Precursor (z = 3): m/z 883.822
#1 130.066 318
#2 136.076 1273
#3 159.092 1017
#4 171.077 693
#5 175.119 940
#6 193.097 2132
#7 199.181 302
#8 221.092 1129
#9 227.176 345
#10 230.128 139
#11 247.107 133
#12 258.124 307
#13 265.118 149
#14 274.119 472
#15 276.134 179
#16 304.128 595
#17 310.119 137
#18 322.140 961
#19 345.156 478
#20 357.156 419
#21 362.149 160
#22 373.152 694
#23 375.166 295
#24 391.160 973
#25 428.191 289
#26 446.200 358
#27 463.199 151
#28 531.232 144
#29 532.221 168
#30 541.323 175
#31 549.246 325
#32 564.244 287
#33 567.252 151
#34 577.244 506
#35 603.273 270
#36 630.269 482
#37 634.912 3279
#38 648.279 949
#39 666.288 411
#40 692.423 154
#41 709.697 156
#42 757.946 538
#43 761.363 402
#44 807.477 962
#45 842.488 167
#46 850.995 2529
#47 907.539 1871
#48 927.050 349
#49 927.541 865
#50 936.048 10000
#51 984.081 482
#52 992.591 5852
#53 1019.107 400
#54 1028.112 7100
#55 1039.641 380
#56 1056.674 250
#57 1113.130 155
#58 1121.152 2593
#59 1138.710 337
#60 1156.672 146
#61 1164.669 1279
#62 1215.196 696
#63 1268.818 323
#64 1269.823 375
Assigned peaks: 175.119 is y1 +R, 1056.674 is y9, 1268.818 is y11 +LV, 634.912 is y11^2, 692.423 is y12^2 +D, 757.946 is y13^2 +M, 807.477 is y14^2 +V, 850.995 is y15^2 +S, 907.539 is y16^2 +L, 936.048 is y17^2 +G, 992.591 is y18^2 +I, 1028.112 is y19^2 +A, 1121.152 is y20^2 +W, 1164.669 is y21^2 +S, 1215.196 is y22^2 +T, 221.092 is b2 +GY, 322.140 is b3 +T, 666.288 is b6 +SWA, 541.323 is y4-17, 1039.641 is y9-17, 1138.710 is y10-17, 842.488 is y15-17^2, 927.050 is y17-18^2, 927.541 is y17-17^2, 984.081 is y18-17^2, 1019.107 is y19-18^2, 304.128 is b3-18, 391.160 is b4-18, 577.244 is b5-18, 648.279 is b6-18, 761.363 is b7-18, 193.097 is a2, 199.181 is internal IL-28, 227.176 is internal IL, 230.128 is internal WA-28, 247.107 is internal YT-18, 258.124 is internal WA, 265.118 is internal YT, 274.119 is internal SW, 345.156 is internal SWA, 357.156 is internal TSW-18, 375.166 is internal TSW, 446.200 is internal TSWA, 136.076 is immonium Y, 159.092 is immonium W, 1269.823 is y11 iso1
Assignment: GYTSWAIGLSVMDLVGSILKNLRR, probability 99%
PTMs: none; Elemental formula: C119H197N33O33S; Theoretical neutral mass: 2648.4472 Da; Cleavages seen: 14 of 23; Order not fixed by the main ion series: G1-Y2, L14-V15, G16-R23

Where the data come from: The biological material was derived from Homo sapiens. The sample was digested using trypsin. Fragmentation technique: HCD.